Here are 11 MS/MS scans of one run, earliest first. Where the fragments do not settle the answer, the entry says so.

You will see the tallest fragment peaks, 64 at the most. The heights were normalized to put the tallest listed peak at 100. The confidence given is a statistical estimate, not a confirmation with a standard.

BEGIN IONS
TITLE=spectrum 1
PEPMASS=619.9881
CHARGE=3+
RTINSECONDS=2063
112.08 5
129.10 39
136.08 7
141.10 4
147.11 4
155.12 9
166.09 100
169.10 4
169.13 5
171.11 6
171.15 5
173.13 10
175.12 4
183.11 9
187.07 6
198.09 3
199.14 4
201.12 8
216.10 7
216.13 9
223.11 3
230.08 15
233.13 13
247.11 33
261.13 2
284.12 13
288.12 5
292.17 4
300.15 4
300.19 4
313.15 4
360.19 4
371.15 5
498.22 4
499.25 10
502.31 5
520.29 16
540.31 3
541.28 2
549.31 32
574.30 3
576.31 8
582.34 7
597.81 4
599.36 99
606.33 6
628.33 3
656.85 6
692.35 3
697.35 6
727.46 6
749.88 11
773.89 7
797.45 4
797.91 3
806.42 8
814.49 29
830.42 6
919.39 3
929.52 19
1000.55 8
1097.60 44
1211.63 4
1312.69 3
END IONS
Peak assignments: nothing assigned
Leading candidate: no confident match

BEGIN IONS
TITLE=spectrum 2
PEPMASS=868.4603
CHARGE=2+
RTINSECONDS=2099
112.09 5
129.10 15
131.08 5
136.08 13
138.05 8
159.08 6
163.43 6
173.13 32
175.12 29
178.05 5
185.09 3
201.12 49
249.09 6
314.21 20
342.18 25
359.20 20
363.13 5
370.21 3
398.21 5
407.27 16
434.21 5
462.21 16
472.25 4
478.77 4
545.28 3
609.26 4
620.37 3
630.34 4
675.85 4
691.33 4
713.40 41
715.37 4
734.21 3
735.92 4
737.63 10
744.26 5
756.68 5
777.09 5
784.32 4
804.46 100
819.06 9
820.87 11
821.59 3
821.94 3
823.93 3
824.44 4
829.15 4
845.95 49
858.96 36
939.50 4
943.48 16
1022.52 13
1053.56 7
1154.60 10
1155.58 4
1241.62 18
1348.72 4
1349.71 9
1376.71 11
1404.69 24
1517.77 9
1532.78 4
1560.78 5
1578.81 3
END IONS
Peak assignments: y1 at 175.12; y3 at 359.20; y7 at 713.40; y9^2 at 478.77; b2 at 201.12; b3 at 314.21; b9 at 1022.52; b13 at 1376.71; b15 at 1560.78; y3-17 at 342.18; y9-17 at 939.50; y10-17 at 1053.56; y11-17 at 1154.60; y12-17 at 1241.62; y13-17 at 1404.69; y14-17 at 1517.77; a2 at 173.13; a13 at 1348.72; precursor-18^2 at 858.96; internal TG-28 at 131.08; internal TG at 159.08; internal PS at 185.09; imm R-17 at 112.09; imm Y at 136.08
Leading candidate: TVIYSTNSRPTGVPSR at M+1
Probability: 0.85

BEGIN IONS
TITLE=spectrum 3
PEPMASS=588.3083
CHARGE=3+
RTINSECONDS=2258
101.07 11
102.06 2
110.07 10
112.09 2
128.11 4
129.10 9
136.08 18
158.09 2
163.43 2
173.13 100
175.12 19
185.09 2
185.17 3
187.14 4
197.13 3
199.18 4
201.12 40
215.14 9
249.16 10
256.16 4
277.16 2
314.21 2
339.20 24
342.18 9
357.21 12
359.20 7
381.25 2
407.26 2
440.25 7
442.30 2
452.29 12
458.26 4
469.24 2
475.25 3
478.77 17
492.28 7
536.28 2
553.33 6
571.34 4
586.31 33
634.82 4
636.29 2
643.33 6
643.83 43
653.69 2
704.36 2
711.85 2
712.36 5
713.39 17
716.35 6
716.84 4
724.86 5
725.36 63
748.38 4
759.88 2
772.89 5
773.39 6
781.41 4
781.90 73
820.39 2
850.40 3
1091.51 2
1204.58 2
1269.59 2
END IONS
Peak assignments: y1 at 175.12; y3 at 359.20; y7 at 713.39; y9^2 at 478.77; y11^2 at 586.31; y12^2 at 643.83; y13^2 at 725.36; y14^2 at 781.90; b2 at 201.12; b3 at 314.21; y1-17 at 158.09; y3-17 at 342.18; y12-18^2 at 634.82; y13-18^2 at 716.35; y13-17^2 at 716.84; y14-18^2 at 772.89; y14-17^2 at 773.39; a2 at 173.13; internal PS at 185.09; internal VP at 197.13; internal IY-28 at 249.16; internal IY at 277.16; imm R-17 at 112.09; imm Y at 136.08
Leading candidate: TVIYN(deam)TNSRPTGVPSR
Probability: 0.80
Could also be: TVIYNTN(deam)SRPTGVPSR 0.15

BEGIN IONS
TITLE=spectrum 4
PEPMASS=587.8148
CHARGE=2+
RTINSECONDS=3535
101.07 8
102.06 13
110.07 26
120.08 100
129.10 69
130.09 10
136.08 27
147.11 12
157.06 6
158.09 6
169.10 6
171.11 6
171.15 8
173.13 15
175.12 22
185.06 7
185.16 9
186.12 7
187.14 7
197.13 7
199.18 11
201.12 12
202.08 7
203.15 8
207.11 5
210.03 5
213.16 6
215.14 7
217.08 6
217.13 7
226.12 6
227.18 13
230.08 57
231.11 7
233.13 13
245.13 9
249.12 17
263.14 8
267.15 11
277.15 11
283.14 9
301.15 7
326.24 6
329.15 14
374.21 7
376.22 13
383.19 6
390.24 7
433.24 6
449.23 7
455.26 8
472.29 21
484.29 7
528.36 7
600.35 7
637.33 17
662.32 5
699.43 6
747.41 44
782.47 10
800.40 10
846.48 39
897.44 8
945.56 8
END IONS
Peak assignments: y1 at 175.12; y4 at 472.29; y5 at 600.35; y6 at 747.41; y6^2 at 374.21; y7 at 846.48; y8 at 945.56; b2 at 230.08; b3 at 329.15; b7 at 800.40; y1-17 at 158.09; y2-17 at 245.13; y4-17 at 455.26; a2 at 202.08; a3 at 301.15; internal IS-28 at 173.13; internal IS at 201.12; internal QP at 226.12; imm Q at 101.07; imm F at 120.08
Leading candidate: NN(deam)VVFQPISR
Probability: 0.65
Could also be: N(deam)NVVFQPISR 0.35

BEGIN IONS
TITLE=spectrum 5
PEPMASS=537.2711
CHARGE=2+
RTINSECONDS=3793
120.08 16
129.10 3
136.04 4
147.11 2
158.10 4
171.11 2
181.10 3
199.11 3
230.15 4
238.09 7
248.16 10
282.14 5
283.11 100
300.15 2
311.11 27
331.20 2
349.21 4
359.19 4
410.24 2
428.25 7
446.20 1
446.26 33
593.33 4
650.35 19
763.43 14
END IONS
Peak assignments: y1 at 147.11; y2 at 248.16; y3 at 349.21; y4 at 446.26; y5 at 593.33; y6 at 650.35; y7 at 763.43; b2 at 311.11; y1-18 at 129.10; y2-18 at 230.15; y3-18 at 331.20; y4-18 at 428.25; a1 at 136.04; a2 at 283.11; internal LG at 171.11; internal PT-18 at 181.10; internal PT at 199.11; internal PTT-18 at 282.14; internal PTT at 300.15; imm F at 120.08
Leading candidate: M(diox)FLGFPTTK
Probability: 0.85
Error: +1.2 ppm

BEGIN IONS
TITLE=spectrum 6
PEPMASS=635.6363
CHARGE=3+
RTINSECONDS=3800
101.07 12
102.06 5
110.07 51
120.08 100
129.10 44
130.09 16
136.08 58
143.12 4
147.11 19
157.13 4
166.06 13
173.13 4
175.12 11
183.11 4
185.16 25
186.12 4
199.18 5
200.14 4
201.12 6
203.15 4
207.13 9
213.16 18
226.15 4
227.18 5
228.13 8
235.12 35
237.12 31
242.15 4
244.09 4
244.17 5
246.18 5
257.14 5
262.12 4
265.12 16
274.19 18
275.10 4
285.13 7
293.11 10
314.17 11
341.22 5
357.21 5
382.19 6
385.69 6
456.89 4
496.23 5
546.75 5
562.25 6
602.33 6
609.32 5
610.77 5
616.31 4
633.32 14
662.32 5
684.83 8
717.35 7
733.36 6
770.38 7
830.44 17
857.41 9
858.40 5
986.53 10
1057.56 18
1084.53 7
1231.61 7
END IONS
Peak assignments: y1 at 147.11; y2 at 246.18; y6 at 633.32; y7 at 770.38; y7^2 at 385.69; y8 at 857.41; y10 at 1084.53; y11 at 1231.61; y11^2 at 616.31; y12^2 at 684.83; y13^2 at 733.36; b2 at 293.11; y1-18 at 129.10; y1-17 at 130.09; y3-17 at 357.21; b2-18 at 275.10; a1 at 102.06; a2 at 265.12; internal LS-28 at 173.13; internal LS-18 at 183.11; internal NL-28 at 200.14; internal LS at 201.12; internal PH-28 at 207.13; internal NL at 228.13; internal PH at 235.12; internal DQ at 244.09; internal HF-28 at 257.14; internal FN at 262.12; internal HF at 285.13; internal FPH at 382.19; internal PHFN at 496.23; internal PHFNL at 609.32; imm Q at 101.07; imm H at 110.07; imm F at 120.08; imm Y at 136.08
Leading candidate: (fo)-TYFPHFNLSHGSDQVK
Probability: 0.70
Could also be: T(fo)YFPHFNLSHGSDQVK 0.05

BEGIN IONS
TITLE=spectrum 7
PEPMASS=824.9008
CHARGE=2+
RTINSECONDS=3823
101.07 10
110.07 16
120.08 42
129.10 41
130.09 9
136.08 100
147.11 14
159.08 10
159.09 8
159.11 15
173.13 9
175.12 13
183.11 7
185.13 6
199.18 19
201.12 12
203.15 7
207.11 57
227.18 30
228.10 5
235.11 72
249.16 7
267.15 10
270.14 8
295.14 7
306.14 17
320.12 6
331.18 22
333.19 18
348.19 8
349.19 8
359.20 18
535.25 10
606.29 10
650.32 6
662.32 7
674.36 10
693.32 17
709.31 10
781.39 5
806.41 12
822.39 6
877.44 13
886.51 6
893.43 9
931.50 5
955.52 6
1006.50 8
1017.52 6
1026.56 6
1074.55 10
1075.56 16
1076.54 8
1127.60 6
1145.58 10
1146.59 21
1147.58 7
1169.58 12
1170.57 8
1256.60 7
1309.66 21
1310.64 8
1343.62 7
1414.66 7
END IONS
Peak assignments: nothing assigned
Leading candidate: unknown

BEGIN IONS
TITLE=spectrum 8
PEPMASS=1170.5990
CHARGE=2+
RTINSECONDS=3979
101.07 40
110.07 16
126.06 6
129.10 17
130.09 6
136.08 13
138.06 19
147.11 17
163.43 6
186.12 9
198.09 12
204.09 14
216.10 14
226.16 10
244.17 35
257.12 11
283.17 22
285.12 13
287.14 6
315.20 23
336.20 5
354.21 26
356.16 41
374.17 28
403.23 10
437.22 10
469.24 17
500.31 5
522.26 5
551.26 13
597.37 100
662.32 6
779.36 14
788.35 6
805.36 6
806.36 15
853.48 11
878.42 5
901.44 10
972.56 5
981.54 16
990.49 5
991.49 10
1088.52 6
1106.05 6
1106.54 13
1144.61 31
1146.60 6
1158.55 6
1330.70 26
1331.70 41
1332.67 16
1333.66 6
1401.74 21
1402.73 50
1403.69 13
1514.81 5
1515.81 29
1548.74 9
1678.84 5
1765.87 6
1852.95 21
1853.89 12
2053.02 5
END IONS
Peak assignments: y1 at 147.11; y2 at 244.17; y3 at 315.20; y5 at 500.31; y6 at 597.37; y8 at 853.48; y9 at 981.54; y10 at 1144.61; y11 at 1330.70; y12 at 1401.74; y13 at 1514.81; b3 at 287.14; b4 at 374.17; y1-18 at 129.10; y1-17 at 130.09; y2-18 at 226.16; b4-18 at 356.16; b5-18 at 469.24; b8-18 at 806.36; b10-18 at 990.49; internal GK at 186.12; internal SQ-18 at 198.09; internal SQ at 216.10; internal QQ at 257.12; internal PGK at 283.17; internal PGKA at 354.21; imm Q at 101.07; imm Y at 136.08; b10-18 isotope at 991.49; y11 isotope at 1331.70; y13 isotope at 1515.81
Leading candidate: ASQSISSYLAWYQQQPGKAPK at M+2
Probability: 0.99

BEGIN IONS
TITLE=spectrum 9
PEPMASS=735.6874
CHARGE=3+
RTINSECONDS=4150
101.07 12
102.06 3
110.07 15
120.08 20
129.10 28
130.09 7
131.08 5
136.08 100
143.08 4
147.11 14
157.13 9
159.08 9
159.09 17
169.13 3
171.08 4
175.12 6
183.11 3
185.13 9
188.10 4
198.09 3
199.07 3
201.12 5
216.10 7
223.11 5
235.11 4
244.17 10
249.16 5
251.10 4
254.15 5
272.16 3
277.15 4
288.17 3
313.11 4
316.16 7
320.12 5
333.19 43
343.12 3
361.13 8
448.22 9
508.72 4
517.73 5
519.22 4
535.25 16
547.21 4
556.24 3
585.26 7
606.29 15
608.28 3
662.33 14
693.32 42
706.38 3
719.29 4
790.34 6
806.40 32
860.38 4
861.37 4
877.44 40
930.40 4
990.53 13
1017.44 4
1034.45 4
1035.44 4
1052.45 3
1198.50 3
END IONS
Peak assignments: y1 at 147.11; y2 at 333.19; y3 at 448.22; y4 at 535.25; y5 at 606.29; y6 at 693.32; y7 at 806.40; y8 at 877.44; y9 at 990.53; b2 at 216.10; b10 at 1052.45; y1-18 at 129.10; y1-17 at 130.09; y2-17 at 316.16; b2-18 at 198.09; b2-17 at 199.07; b3-17 at 313.11; b5-17 at 556.24; b7-17 at 790.34; b8-18 at 860.38; b8-17 at 861.37; b10-18 at 1034.45; b10-17 at 1035.44; b10-18^2 at 517.73; b11-17 at 1198.50; a1 at 101.07; a2 at 188.10; internal AS-28 at 131.08; internal AA at 143.08; internal LA-28 at 157.13; internal AS at 159.08; internal LS-18 at 183.11; internal LA at 185.13; internal LS at 201.12; internal SY-28 at 223.11; internal YA at 235.11; internal YL-28 at 249.16; internal SY at 251.10; internal ALS-18 at 254.15; internal ALS at 272.16; internal YL at 277.15; internal SASD at 361.13; imm Y at 136.08; imm W at 159.09
Leading candidate: QSNN(deam)KYAASSYLALSASDWK
Probability: 0.50
Could also be: QSN(deam)NKYAASSYLALSASDWK 0.45

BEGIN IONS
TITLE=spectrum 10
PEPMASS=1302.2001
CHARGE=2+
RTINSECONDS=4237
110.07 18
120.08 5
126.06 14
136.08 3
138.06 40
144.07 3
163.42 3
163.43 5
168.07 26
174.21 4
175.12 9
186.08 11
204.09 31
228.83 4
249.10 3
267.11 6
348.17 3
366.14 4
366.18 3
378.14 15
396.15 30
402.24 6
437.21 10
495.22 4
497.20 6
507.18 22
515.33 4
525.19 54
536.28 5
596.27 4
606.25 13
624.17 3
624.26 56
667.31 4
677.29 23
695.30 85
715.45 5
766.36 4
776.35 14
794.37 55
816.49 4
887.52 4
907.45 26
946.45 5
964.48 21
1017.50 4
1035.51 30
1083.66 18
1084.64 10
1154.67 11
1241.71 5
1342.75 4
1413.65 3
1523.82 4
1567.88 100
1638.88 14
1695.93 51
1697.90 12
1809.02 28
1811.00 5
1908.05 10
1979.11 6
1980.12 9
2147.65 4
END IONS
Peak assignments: y1 at 175.12; y3 at 402.24; y4 at 515.33; y6 at 715.45; y7 at 816.49; y8 at 887.52; y10 at 1083.66; y11 at 1154.67; y12 at 1241.71; y13 at 1342.75; y15 at 1567.88; y17 at 1695.93; y18 at 1809.02; y19 at 1908.05; y20 at 1979.11; b3 at 396.15; b4 at 525.19; b5 at 624.26; b6 at 695.30; b7 at 794.37; b8 at 907.45; b9 at 964.48; b10 at 1035.51; b3-18 at 378.14; b4-18 at 507.18; b5-18 at 606.25; b6-18 at 677.29; b7-18 at 776.35; b9-18 at 946.45; b10-18 at 1017.50; a4 at 497.20; a5 at 596.27; a6 at 667.31; internal EH-18 at 249.10; internal EH at 267.11; internal HEV-18 at 348.17; internal HEV at 366.18; internal HEVA at 437.21; imm H at 110.07; y20 isotope at 1980.12
Leading candidate: EEHEVAVLGAPQTSAPVATTVINIR at M+1
Probability: 0.99
Species: Sus scrofa

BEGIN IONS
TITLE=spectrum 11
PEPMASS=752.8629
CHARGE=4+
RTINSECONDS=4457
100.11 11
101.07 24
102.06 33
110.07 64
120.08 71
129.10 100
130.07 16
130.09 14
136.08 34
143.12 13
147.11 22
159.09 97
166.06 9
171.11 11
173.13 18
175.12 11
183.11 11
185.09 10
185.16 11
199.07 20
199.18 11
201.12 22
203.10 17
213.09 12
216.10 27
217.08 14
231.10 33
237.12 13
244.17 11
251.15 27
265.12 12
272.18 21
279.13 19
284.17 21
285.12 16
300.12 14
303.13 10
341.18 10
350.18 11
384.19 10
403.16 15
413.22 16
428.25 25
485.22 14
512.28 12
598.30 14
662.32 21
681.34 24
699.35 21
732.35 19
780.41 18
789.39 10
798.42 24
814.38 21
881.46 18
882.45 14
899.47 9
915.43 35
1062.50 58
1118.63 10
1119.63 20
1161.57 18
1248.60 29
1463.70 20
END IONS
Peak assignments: y1 at 147.11; y2 at 284.17; y3 at 413.22; y4 at 512.28; y6 at 814.38; y7 at 915.43; y8 at 1062.50; y9 at 1161.57; y10 at 1248.60; y12 at 1463.70; y12^2 at 732.35; b2 at 251.15; b4 at 485.22; b5 at 598.30; b6 at 699.35; b6^2 at 350.18; b7 at 798.42; b8 at 899.47; y1-18 at 129.10; y1-17 at 130.09; b6-18 at 681.34; b6-18^2 at 341.18; b7-18 at 780.41; b8-18 at 881.46; internal TV-28 at 173.13; internal TV-18 at 183.11; internal ES-18 at 199.07; internal TV at 201.12; internal TE-28 at 203.10; internal TE-18 at 213.09; internal SQ at 216.10; internal ES at 217.08; internal TE at 231.10; internal SEW at 403.16; imm Q at 101.07; imm E at 102.06; imm H at 110.07; imm F at 120.08; imm W at 159.09
Leading candidate: LHSM[+15.9949]LTVTESEWLSQSVFTC[+71.0371]QVEHK at M+2
Probability: 0.90

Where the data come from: The analysed material came from Sus scrofa domesticus. Sample conditions: strain: primary endometrial cells; material: extracellular vesicles from cell culture medium; medium: DMEM without fetal bovine serum. Enzyme used for proteolysis: trypsin. Mass spectrometer: Q Exactive.